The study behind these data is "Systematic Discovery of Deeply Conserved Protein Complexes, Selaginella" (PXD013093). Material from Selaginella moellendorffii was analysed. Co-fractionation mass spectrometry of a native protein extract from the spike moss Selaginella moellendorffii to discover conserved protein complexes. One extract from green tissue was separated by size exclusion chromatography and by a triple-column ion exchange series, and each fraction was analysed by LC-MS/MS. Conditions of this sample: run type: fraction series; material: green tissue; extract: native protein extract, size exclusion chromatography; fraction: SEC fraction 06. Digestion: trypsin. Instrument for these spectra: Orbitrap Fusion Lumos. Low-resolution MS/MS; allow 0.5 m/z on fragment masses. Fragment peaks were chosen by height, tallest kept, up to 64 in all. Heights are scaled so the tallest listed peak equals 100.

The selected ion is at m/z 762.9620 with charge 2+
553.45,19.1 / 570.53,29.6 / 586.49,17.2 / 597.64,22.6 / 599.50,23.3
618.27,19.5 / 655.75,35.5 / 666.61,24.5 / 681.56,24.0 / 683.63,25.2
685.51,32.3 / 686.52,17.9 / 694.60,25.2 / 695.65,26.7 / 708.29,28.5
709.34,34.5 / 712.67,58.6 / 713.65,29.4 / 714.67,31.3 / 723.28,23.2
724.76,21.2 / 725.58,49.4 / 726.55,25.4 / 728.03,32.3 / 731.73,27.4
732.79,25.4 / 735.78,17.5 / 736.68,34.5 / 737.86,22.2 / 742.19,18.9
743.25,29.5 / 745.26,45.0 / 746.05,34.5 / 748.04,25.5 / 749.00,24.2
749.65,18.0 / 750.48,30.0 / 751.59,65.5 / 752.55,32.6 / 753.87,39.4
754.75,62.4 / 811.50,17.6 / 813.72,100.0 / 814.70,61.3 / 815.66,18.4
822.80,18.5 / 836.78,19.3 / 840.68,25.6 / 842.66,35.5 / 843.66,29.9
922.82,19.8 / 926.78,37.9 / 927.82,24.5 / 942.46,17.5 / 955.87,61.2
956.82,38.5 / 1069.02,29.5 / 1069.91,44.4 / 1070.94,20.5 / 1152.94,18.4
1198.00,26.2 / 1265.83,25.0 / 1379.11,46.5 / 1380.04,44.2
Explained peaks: y8+ at 955.87 | y12++ at 712.67 | b12+ at 1379.11 | b12+ M+1 at 1380.04 | precursor-H2O++ at 753.87 | y8+ M+1 at 956.82 | y7+ at 842.66 | y11++ at 655.75 | y6+ at 714.67 | b5+ at 570.53 | y9+ at 1069.02 | b6+ at 683.63 | b11+ at 1265.83 | b6-NH3+ at 666.61 | b5-NH3+ at 553.45 | b10+ at 1152.94 | b7+ at 811.50 | y5+ at 586.49
ID: TNIQILQQNVLLK
How sure: 99%
Competing matches: -
Error: +3.9 ppm | Explained intensity: 30% | Cleavages seen: 10 of 12 | Neutral mass: 1523.909 Da